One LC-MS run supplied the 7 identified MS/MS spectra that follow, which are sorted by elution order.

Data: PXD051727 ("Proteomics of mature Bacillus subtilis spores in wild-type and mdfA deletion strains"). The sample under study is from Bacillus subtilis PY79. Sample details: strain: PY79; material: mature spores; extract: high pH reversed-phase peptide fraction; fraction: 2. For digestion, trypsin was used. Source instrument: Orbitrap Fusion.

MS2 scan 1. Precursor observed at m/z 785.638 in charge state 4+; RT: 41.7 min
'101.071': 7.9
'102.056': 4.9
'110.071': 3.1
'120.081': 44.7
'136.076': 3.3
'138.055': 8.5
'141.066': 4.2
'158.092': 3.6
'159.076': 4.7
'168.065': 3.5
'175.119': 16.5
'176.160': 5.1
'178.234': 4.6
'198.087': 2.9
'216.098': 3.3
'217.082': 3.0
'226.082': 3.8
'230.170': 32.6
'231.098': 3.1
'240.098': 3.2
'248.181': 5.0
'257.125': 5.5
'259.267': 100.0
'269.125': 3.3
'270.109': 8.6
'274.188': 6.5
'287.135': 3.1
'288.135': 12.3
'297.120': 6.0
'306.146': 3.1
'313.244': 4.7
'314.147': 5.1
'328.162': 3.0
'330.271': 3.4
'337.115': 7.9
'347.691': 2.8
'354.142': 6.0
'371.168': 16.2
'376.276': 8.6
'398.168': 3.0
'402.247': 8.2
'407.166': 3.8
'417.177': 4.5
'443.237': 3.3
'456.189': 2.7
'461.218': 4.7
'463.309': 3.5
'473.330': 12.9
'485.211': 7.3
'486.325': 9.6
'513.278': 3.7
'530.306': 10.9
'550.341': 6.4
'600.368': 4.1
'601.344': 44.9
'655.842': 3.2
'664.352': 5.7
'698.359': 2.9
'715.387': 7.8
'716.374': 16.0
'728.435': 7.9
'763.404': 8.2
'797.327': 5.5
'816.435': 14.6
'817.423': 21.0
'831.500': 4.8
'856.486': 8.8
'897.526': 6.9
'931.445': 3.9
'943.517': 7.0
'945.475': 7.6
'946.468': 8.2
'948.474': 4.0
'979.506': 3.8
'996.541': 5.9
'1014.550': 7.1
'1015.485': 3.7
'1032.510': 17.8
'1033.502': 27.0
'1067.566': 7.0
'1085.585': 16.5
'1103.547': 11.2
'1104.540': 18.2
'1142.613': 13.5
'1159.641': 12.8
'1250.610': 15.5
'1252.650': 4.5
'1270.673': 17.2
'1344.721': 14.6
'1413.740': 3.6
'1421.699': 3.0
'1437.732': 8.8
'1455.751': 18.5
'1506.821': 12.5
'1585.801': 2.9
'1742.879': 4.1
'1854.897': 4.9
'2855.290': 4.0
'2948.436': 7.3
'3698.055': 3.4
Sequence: K(+229.16)QNQQSAAGQGQFGTEFASETNAQQVR - very high
Share of listed intensity explained: 52%
Neutral mass: 3138.523 Da
Fragment assignments: 175.119 [y1], 274.188 [y2], 402.247 [y3], 530.306 [y4], 601.344 [y5], 715.387 [y6], 816.435 [y7], 945.475 [y8], 1032.510 [y9], 1103.547 [y10], 1250.610 [y11], 486.325 [b2], 600.368 [b3], 856.486 [b5], 943.517 [b6], 1014.550 [b7], 1085.585 [b8], 1142.613 [b9], 1270.673 [b10], 664.352 [b11²⁺], 1455.751 [b12], 158.092 [y1-NH3], 513.278 [y4-NH3], 698.359 [y6-NH3], 1015.485 [y9-NH3], 996.541 [b7-H2O], 655.842 [b11-NH3²⁺], 1437.732 [b12-H2O], 1585.801 [b13-NH3], 1742.879 [b15-H2O], 330.271 [a1], 141.066 [int SA-H2O], 159.076 [int SA], 198.087 [int QS-H2O], 216.098 [int QS], 217.082 [int SE], 231.098 [int TE], 257.125 [int QQ], 269.125 [int QSA-H2O], 287.135 [int QSA], 288.135 [int FGT-H2O], 306.146 [int FGT], 314.147 [int QGQ], 328.162 [int AQQ], 371.168 [int QNQ], 461.218 [int QGQF], 101.071 [Imm-Q], 102.056 [Imm-E], 120.081 [Imm-F], 230.170 [cleaved tag]

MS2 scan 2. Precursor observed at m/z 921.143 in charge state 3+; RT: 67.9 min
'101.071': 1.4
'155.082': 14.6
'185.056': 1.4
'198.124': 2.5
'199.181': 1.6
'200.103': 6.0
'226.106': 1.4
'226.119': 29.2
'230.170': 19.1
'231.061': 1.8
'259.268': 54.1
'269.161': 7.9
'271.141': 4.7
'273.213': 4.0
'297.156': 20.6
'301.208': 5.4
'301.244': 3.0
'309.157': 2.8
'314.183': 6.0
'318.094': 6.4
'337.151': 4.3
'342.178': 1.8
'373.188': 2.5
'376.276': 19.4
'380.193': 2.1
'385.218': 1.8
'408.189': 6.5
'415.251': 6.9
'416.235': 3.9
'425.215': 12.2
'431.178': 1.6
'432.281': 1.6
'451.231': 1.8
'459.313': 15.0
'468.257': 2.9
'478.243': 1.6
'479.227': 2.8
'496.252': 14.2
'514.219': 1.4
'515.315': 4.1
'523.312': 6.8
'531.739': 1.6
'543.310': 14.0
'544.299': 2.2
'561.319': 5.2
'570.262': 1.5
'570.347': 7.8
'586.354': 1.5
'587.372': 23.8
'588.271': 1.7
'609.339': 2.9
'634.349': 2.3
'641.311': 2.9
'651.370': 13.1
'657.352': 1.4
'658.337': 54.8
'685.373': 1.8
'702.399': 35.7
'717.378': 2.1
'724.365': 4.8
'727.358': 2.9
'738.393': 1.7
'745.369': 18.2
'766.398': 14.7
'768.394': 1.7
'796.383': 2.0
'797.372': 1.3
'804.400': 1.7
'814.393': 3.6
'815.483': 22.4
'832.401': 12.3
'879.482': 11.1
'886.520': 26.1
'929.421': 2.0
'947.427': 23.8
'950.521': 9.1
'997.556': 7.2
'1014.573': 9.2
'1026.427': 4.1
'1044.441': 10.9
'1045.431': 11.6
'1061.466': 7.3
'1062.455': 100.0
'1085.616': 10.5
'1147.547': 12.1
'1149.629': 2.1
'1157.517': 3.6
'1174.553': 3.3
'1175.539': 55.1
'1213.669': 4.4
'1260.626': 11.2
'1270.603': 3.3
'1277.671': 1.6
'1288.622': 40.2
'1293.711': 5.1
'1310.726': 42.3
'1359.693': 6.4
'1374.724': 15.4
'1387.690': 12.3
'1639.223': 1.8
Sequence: (+229.16)-ANQN(+0.98)SSN(+0.98)DLLVPGAAQAIDQM(+15.99)K(+229.16) - high
Share of listed intensity explained: 82%
Neutral mass: 2760.407 Da
Fragment assignments: 376.276 [y1], 523.312 [y2], 651.370 [y3], 766.398 [y4], 879.482 [y5], 950.521 [y6], 1277.671 [y10], 1374.724 [y11], 301.208 [b1], 415.251 [b2], 543.310 [b3], 658.337 [b4], 745.369 [b5], 832.401 [b6], 947.427 [b7], 1062.455 [b8], 1175.539 [b9], 1288.622 [b10], 1387.690 [b11], 459.313 [y2-CH4SO], 587.372 [y3-CH4SO], 634.349 [y3-NH3], 702.399 [y4-CH4SO], 815.483 [y5-CH4SO], 886.520 [y6-CH4SO], 1014.573 [y7-CH4SO], 1085.616 [y8-CH4SO], 1213.669 [y10-CH4SO], 1310.726 [y11-CH4SO], 641.311 [b4-NH3], 727.358 [b5-H2O], 814.393 [b6-H2O], 929.421 [b7-H2O], 1044.441 [b8-H2O], 1045.431 [b8-NH3], 1270.603 [b10-H2O], 273.213 [a1], 515.315 [a3], 717.378 [a5], 1147.547 [a9], 1260.626 [a10], 1359.693 [a11], 155.082 [int PG], 200.103 [int AQ], 226.119 [int PGA], 231.061 [int N(+0.98)D], 271.141 [int AAQ], 297.156 [int PGAA], 318.094 [int SN(+0.98)D], 342.178 [int AAQA], 425.215 [int PGAAQ], 431.178 [int SN(+0.98)DL], 496.252 [int PGAAQA], 101.071 [Imm-Q], 230.170 [cleaved tag]

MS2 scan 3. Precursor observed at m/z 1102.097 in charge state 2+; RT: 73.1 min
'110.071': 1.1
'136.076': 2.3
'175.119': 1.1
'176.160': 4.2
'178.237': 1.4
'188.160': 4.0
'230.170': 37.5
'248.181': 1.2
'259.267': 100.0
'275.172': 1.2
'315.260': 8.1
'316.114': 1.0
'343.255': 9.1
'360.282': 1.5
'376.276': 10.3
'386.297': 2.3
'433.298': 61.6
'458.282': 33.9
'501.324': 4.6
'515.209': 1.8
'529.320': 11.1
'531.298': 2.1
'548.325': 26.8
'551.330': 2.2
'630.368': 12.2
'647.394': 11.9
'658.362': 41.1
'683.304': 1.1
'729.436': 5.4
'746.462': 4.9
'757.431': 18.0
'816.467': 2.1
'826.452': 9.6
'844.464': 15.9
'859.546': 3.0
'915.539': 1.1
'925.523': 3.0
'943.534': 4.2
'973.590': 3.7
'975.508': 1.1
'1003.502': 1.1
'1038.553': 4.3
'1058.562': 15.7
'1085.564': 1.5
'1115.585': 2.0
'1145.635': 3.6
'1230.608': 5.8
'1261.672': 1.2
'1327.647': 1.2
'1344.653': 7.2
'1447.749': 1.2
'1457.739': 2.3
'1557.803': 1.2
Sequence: (+229.16)-LDAEVSVDGN(+0.98)NLVVN(+0.98)GK(+229.16) - very high
Share of listed intensity explained: 73%
Neutral mass: 2202.179 Da
Fragment assignments: 376.276 [y1], 433.298 [y2], 548.325 [y3], 647.394 [y4], 746.462 [y5], 859.546 [y6], 973.590 [y7], 1145.635 [y9], 343.255 [b1], 458.282 [b2], 529.320 [b3], 658.362 [b4], 757.431 [b5], 844.464 [b6], 943.534 [b7], 1058.562 [b8], 1115.585 [b9], 1230.608 [b10], 1344.653 [b11], 1457.739 [b12], 531.298 [y3-NH3], 630.368 [y4-NH3], 729.436 [y5-NH3], 826.452 [b6-H2O], 925.523 [b7-H2O], 315.260 [a1], 501.324 [a3], 816.467 [a6], 915.539 [a7], 316.114 [int DAE], 230.170 [cleaved tag]

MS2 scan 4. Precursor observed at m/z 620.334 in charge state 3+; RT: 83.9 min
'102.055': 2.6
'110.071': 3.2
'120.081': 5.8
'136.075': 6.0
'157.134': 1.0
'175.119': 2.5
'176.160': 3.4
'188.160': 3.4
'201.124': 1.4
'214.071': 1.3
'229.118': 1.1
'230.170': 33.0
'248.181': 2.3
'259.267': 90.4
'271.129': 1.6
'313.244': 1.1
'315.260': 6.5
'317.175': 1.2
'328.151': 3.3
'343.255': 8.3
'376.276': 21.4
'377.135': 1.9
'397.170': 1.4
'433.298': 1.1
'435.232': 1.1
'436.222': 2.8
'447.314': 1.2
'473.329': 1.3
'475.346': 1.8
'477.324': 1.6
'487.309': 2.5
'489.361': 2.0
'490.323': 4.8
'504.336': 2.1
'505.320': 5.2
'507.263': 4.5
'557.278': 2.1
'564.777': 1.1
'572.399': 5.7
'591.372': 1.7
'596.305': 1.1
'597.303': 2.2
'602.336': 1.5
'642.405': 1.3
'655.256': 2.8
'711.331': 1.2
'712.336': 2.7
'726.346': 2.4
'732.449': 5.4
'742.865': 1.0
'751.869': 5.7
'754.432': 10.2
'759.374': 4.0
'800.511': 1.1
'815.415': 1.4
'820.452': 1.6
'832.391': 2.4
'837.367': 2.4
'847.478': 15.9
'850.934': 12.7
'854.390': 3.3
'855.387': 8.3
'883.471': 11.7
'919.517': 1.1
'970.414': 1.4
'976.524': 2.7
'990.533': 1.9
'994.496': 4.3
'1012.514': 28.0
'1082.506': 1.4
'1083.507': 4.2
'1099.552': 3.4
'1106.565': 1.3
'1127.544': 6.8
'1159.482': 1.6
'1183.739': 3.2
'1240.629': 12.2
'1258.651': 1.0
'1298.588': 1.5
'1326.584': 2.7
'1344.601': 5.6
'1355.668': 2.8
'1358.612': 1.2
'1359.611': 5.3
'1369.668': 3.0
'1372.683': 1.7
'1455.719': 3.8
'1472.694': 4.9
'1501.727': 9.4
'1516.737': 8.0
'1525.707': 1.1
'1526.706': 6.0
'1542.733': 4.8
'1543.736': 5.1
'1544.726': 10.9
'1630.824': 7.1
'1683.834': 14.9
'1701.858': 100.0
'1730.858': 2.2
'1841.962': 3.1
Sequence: (+229.16)-LFEIDEELNEK(+229.16) plus a sodium ion in place of a proton (+21.982 Da), site not determined - high
Neutral mass: 1857.980 Da
Fragment assignments: 376.276 [y1], 505.320 [y2], 883.471 [y5], 1012.514 [y6], 1369.668 [y9], 1516.737 [y10], 343.255 [b1], 490.323 [b2], 732.449 [b4], 847.478 [b5], 976.524 [b6], 1127.544 [b7], 1240.629 [b8], 487.309 [y2-H2O], 602.336 [y3-NH3], 994.496 [y6-H2O], 315.260 [a1], 591.372 [a3], 1099.552 [a7], 102.055 [Imm-E], 120.081 [Imm-F], 230.170 [cleaved tag]

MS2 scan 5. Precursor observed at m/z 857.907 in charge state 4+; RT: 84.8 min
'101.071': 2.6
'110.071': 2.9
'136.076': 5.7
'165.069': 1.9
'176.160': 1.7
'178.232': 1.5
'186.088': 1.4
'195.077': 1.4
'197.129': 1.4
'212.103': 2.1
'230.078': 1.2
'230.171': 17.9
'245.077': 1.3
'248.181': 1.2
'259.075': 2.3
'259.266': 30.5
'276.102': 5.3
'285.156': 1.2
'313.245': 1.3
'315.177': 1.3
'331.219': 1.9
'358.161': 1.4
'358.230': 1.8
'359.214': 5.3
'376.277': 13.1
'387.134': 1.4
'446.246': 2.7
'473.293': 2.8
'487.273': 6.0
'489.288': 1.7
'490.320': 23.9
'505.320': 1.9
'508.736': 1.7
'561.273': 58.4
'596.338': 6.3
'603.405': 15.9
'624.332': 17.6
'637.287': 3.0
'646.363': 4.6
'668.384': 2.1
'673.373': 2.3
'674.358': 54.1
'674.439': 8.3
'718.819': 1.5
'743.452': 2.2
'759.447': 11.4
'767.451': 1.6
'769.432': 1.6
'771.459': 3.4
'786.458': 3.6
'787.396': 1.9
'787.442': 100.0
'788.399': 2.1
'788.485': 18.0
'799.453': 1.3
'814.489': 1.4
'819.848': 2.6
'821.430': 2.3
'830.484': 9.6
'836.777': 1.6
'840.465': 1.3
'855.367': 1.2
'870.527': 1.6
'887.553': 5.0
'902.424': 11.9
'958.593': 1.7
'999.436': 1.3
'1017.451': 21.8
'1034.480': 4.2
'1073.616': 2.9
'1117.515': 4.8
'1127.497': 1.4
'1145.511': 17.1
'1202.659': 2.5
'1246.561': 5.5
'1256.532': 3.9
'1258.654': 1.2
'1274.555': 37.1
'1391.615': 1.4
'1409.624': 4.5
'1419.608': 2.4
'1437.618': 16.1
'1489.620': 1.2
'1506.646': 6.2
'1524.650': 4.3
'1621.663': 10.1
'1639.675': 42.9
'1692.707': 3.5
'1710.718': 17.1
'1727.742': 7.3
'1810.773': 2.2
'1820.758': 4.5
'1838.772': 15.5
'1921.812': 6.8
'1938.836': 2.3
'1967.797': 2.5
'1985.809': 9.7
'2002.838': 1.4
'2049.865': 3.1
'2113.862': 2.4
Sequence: (+229.16)-QEHYN(+0.98)DQEYSDAQM(+15.99)QLEDAVNALNK(+229.16) - very high
Share of listed intensity explained: 55%
Neutral mass: 3427.599 Da
Fragment assignments: 376.277 [y1], 490.320 [y2], 603.405 [y3], 674.439 [y4], 788.485 [y5], 887.553 [y6], 958.593 [y7], 1073.616 [y8], 1202.659 [y9], 358.230 [b1], 487.273 [b2], 624.332 [b3], 787.396 [b4], 902.424 [b5], 1017.451 [b6], 1145.511 [b7], 1274.555 [b8], 1437.618 [b9], 1524.650 [b10], 1639.675 [b11], 1710.718 [b12], 1838.772 [b13], 1985.809 [b14], 2113.862 [b15], 473.293 [y2-NH3], 771.459 [y5-NH3], 870.527 [y6-NH3], 999.436 [b6-H2O], 1127.497 [b7-H2O], 1256.532 [b8-H2O], 1419.608 [b9-H2O], 1506.646 [b10-H2O], 1621.663 [b11-H2O], 1692.707 [b12-H2O], 1820.758 [b13-H2O], 1921.812 [b14-CH4SO], 1967.797 [b14-H2O], 2049.865 [b15-CH4SO], 596.338 [a3], 1117.515 [a7], 1246.561 [a8], 1409.624 [a9], 1810.773 [a13], 186.088 [int NA], 245.077 [int ED], 276.102 [int QM(+15.99)], 285.156 [int AVN], 358.161 [int LED], 101.071 [Imm-Q], 110.071 [Imm-H], 136.076 [Imm-Y], 230.171 [cleaved tag]

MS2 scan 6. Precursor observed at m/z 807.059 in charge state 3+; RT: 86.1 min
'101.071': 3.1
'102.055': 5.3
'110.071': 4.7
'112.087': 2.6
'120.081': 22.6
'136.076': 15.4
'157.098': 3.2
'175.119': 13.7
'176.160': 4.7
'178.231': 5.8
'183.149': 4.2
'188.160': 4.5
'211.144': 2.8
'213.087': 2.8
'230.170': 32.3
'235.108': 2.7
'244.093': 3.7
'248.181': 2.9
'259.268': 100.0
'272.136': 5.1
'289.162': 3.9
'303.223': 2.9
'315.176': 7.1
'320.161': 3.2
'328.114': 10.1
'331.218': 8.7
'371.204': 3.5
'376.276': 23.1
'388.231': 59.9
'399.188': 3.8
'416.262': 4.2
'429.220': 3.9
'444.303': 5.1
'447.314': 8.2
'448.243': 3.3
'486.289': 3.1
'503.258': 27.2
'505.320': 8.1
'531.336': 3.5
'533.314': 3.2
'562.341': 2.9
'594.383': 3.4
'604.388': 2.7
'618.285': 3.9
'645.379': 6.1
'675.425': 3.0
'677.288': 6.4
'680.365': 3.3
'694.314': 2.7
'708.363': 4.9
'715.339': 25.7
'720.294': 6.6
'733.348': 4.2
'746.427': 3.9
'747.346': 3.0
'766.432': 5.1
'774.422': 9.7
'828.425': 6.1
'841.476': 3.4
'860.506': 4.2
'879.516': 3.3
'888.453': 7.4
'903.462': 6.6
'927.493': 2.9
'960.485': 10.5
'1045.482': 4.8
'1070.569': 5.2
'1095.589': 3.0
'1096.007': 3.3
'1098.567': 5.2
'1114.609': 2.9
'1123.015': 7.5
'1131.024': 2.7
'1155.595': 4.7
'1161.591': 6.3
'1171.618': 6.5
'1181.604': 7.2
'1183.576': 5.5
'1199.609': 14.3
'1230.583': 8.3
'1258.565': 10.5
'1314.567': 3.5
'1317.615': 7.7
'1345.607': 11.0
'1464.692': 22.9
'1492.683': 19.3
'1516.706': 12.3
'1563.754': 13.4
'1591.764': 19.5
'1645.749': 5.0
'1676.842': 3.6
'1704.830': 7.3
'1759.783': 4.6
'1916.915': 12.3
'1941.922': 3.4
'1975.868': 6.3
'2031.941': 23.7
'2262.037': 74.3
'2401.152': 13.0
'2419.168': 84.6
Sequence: (+229.16)-TLSNEEGFESFVIPDDVGGR with a sodium ion in place of a proton (+21.982 Da); the site is not settled - high
Neutral mass: 2418.155 Da
Fragment assignments: 175.119 [y1], 289.162 [y3], 388.231 [y4], 503.258 [y5], 618.285 [y6], 715.339 [y7], 828.425 [y8], 927.493 [y9], 1161.591 [y11], 1516.706 [y14], 1645.749 [y15], 1975.868 [y18], 331.218 [b1], 444.303 [b2], 531.336 [b3], 645.379 [b4], 774.422 [b5], 903.462 [b6], 960.485 [b7], 1345.607 [b10], 1492.683 [b11], 1704.830 [b13], 1916.915 [b15], 2031.941 [b16], 272.136 [y3-NH3], 371.204 [y4-NH3], 303.223 [a1], 746.427 [a5], 1317.615 [a10], 1464.692 [a11], 1676.842 [a13], 2419.168 [precursor], 328.114 [int PDD], 102.055 [Imm-E], 112.087 [Imm-R-NH3], 120.081 [Imm-F], 230.170 [cleaved tag]

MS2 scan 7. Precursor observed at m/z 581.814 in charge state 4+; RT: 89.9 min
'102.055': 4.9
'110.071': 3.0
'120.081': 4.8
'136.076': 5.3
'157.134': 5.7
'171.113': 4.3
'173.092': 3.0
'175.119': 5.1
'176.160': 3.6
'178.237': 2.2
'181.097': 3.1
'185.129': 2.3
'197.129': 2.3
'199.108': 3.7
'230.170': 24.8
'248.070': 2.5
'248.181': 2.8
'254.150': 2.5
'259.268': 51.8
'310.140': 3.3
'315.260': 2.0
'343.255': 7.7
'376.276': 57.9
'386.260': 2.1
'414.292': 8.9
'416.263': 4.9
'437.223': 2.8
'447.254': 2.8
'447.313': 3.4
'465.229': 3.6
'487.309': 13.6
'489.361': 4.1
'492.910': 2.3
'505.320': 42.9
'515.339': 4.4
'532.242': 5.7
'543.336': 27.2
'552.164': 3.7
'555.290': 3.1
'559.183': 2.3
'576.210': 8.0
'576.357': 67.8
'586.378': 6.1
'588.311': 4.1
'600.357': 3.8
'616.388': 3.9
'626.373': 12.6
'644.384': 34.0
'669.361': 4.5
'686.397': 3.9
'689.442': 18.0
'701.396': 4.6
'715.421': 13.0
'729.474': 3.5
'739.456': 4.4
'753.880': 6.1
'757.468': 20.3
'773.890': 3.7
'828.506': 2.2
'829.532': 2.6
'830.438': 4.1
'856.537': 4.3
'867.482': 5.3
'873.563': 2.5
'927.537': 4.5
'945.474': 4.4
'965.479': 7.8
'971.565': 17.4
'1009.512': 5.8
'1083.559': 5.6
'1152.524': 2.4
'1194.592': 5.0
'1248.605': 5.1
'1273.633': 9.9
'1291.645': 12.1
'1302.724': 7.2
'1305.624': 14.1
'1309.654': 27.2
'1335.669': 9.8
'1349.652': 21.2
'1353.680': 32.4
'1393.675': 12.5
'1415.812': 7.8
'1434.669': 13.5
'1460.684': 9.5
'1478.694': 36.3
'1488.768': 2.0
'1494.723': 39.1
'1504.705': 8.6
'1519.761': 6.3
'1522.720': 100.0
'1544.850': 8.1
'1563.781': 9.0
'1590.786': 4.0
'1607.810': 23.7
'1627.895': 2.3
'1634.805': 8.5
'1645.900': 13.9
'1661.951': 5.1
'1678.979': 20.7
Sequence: (+229.16)-LAETLVDPETGEILAEK(+229.16) plus a calcium ion in place of two protons (+37.947 Da), site not determined - high
Neutral mass: 2323.227 Da
Fragment assignments: 376.276 [y1], 505.320 [y2], 576.357 [y3], 689.442 [y4], 1353.680 [y10], 343.255 [b1], 414.292 [b2], 543.336 [b3], 644.384 [b4], 757.468 [b5], 856.537 [b6], 971.565 [b7], 1393.675 [b11], 1522.720 [b12], 487.309 [y2-H2O], 1335.669 [y10-H2O], 626.373 [b4-H2O], 739.456 [b5-H2O], 1504.705 [b12-H2O], 315.260 [a1], 515.339 [a3], 616.388 [a4], 729.474 [a5], 1494.723 [a12], 157.134 [int LA-CO], 185.129 [int LA], 552.164 [int PE(+37.95)TGE], 102.055 [Imm-E], 230.170 [cleaved tag]